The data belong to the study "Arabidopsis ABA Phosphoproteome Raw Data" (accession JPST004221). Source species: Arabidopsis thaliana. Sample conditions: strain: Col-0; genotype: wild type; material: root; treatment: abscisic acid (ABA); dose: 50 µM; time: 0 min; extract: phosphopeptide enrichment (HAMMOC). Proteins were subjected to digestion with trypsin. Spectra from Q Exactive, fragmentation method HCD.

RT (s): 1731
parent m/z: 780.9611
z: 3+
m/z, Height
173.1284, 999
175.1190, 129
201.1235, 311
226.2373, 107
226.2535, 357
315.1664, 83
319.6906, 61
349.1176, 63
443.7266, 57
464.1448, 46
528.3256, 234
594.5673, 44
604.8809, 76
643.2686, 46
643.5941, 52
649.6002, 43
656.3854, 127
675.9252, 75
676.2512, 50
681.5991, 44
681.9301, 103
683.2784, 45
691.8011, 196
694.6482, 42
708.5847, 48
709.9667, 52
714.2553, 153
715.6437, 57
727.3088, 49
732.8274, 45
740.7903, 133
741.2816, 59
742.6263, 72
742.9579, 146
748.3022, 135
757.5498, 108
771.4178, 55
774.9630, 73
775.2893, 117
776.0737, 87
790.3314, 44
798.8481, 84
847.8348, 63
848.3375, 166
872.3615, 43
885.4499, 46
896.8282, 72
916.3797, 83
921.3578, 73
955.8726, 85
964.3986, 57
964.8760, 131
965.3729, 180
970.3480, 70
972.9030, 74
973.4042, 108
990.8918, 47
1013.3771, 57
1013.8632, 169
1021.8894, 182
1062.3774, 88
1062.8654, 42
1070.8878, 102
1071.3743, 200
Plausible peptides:
  SLNSM[+15.9949]DVDS[+79.9663]DS[+79.9663]ENDQPQKR - 0.99
Mods: oxidation on M5, phosphorylation on S9 and phosphorylation on S11; Calculated monoisotopic mass: 2339.8614 Da; Precursor mass error: +0.0 ppm; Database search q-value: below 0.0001; Observed mass: 2339.861 Da
Annotation:
m/z 173.1284: a2
m/z 175.1190: y1
m/z 201.1235: b2
m/z 315.1664: b3
m/z 349.1176: int. NSM[+15.9949]
m/z 464.1448: int. NSM[+15.9949]D
m/z 528.3256: y4
m/z 656.3854: y5
m/z 683.2784: y11-98^2
m/z 714.2553: y17^3
m/z 740.7903: y12-98^2
m/z 748.3022: prec-98^3
m/z 771.4178: y6
m/z 774.9630: prec-18^3
m/z 775.2893: prec-17^3
m/z 790.3314: y13-98^2
m/z 847.8348: y14-98^2
m/z 885.4499: y7
m/z 896.8282: y14^2
m/z 921.3578: y15-98^2
m/z 964.8760: y16-98^2
m/z 965.3729: y16-98^2 isotope
m/z 970.3480: y15^2
m/z 1013.8632: y16^2
m/z 1021.8894: y17-98^2
m/z 1062.3774: y17-17^2
m/z 1070.8878: y17^2